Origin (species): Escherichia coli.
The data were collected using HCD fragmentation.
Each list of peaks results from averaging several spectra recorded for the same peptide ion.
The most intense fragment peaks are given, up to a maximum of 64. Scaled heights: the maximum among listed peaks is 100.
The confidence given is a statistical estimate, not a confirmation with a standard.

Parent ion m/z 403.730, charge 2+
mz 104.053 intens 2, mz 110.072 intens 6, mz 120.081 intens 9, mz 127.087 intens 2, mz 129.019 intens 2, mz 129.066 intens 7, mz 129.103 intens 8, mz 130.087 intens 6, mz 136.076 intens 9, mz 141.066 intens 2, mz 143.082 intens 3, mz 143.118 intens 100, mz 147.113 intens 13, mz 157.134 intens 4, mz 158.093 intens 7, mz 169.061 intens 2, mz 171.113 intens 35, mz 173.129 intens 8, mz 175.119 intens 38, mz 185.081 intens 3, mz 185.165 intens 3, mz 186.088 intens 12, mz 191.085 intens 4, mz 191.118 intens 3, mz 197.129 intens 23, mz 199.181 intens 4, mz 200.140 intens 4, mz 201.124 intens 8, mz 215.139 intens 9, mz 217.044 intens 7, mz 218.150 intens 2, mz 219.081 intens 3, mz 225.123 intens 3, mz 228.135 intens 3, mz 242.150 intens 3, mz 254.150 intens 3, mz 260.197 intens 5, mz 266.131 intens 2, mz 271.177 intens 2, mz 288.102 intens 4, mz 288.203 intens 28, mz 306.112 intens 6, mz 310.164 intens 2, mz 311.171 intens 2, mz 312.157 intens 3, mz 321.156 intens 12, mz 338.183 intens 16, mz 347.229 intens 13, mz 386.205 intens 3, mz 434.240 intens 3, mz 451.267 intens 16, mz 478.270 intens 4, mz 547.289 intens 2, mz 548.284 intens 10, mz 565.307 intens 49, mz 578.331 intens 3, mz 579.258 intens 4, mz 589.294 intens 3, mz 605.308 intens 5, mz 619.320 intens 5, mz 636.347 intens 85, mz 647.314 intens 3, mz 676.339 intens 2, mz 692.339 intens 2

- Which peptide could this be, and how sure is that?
  GLANIYR, confident, 99%

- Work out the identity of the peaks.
  imm. Y (136.076) | a2 (143.118) | y1-NH3 (158.093) | b2 (171.113) | y1 (175.119) | internal AN (186.088) | internal NI-CO (200.140) | internal NI (228.135) | b3 (242.150) | y5-NH3²⁺ (310.164) | y2-NH3 (321.156) | y2 (338.183) | y3-NH3 (434.240) | y3 (451.267) | y4-NH3 (548.284) | y4 (565.307) | y5-NH3 (619.320) | y5 (636.347)

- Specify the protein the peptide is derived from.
  Cellulose synthase operon protein C (bcsC, P37650), residues 424 to 430.

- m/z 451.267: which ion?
  m/z 451.267: y3, the last 3 residues (IYR), charge 1+.